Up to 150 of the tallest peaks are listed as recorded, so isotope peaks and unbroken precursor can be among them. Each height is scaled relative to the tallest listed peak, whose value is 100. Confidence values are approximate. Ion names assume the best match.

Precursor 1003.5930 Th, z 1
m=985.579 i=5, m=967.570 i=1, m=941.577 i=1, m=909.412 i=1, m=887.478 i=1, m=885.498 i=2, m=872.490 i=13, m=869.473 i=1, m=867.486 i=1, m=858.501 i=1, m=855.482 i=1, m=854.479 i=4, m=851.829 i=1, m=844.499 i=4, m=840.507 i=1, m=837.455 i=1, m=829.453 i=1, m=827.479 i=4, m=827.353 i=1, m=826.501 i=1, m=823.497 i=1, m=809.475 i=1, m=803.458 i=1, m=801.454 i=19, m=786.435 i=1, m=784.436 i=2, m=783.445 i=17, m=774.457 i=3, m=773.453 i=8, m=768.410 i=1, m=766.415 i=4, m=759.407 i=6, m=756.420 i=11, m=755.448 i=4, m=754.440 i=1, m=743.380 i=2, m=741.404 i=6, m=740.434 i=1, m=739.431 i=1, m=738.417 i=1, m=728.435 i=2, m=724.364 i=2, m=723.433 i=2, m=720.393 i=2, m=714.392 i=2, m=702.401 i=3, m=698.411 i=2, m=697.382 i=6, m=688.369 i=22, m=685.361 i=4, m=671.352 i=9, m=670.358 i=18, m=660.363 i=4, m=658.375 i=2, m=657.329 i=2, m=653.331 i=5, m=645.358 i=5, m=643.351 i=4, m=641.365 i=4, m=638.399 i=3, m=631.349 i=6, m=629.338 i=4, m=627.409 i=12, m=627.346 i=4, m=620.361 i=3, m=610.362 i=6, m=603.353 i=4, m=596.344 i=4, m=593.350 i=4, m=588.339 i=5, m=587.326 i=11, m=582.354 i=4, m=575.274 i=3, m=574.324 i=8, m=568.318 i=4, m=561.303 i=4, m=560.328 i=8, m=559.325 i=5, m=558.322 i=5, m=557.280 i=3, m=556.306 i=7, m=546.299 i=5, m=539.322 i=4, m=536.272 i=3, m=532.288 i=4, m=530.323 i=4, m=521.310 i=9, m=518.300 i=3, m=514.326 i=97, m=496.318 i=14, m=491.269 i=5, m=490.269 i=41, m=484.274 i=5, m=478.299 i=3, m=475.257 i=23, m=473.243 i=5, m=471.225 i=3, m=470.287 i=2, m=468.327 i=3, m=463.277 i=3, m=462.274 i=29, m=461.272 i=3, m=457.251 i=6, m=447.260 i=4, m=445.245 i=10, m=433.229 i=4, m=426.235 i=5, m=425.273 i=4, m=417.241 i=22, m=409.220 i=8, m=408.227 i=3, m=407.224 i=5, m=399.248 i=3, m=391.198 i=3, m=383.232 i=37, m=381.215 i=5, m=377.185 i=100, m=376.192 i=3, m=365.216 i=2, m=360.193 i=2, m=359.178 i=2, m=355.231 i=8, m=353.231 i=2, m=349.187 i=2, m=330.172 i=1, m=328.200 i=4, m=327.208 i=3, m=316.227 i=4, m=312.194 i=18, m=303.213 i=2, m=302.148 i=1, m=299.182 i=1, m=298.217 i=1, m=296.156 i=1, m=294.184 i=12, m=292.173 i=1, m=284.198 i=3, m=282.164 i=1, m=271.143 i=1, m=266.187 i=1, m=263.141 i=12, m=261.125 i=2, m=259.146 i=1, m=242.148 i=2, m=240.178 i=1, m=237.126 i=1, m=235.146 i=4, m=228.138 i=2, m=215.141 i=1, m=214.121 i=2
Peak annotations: y3 = 316.23, y5 = 514.33, y6 = 627.41, b2 = 263.14, b3 = 377.19, b4 = 490.27, b5 = 587.33, b6 = 688.37, b7 = 801.45, b8 = 872.49, y3-18 = 298.22, y5-18 = 496.32, y7-18 = 723.43, y8-17 = 823.50, b4-17 = 473.24, b6-18 = 670.36, b6-17 = 671.35, b7-18 = 783.45, b7-17 = 784.44, b8-18 = 854.48, a2 = 235.15, a3 = 349.19, a4 = 462.27, a5 = 559.33, a7 = 773.45, a8 = 844.50, precursor-18 = 985.58, internal VN = 214.12, internal TI = 215.14, internal NL = 228.14, internal LPT-18 = 294.18, internal LPT = 312.19, internal VNL = 327.21, internal PTIA = 383.23, internal LPTI = 425.27, internal NLPT = 426.24, a4+i = 463.28, b4+i = 491.27, b5+i = 588.34, a7+i = 774.46, b8-18+i = 855.48
Potential peptides:
#1 YVNLPTIAL	almost certain, 99%
Mods: none; Monoisotopic mass: 1002.5750 Da; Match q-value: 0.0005; Precursor neutral mass: 1002.586 Da; Residues whose order the peaks leave open: Y1-V2

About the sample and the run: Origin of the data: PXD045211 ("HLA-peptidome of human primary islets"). The analysed material came from Homo sapiens. The sample: material: pancreatic islets; clinical group: non-diabetic donor; treatment: none (untreated); extract: HLA class I-bound peptides (W6/32 immunoprecipitation). No digest: the peptides were measured without adding a protease. The measurements were made on timsTOF SCP.